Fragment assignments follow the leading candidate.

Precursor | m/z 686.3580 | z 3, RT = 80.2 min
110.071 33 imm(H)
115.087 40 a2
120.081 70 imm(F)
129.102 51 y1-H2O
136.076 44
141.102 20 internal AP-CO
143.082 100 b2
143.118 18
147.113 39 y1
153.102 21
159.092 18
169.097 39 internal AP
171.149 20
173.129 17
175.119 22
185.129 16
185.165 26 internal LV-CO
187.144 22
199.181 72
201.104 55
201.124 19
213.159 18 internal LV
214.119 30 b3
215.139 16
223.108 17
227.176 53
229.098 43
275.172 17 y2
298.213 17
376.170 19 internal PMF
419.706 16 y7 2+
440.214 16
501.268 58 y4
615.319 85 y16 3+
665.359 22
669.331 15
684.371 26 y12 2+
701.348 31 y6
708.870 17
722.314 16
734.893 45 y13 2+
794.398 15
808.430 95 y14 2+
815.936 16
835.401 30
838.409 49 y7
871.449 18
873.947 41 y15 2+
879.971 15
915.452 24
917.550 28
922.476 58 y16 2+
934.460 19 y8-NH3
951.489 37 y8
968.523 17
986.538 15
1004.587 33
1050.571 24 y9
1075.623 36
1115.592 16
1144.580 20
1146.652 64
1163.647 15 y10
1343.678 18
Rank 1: AAAPMFTGFLVLHAEPEQK
Match probability: 99%
Also possible: -
Elemental formula: C95H145N23O26S
Error: +3.4 ppm
Intensity explained: 54%
Bond coverage: 14 of 18
Order not fixed by the main ion series: G8-F9, A14-E15, P16-E17

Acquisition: Origin (species): Mus musculus. Experimental condition: material: primary myoblasts; genotype: floxed control (Tnf flox); time: 2 days differentiation; extract: cytoplasmic protein fraction. The proteins underwent trypsin digestion. Instrument: Orbitrap Exploris 480 (fragmentation by HCD).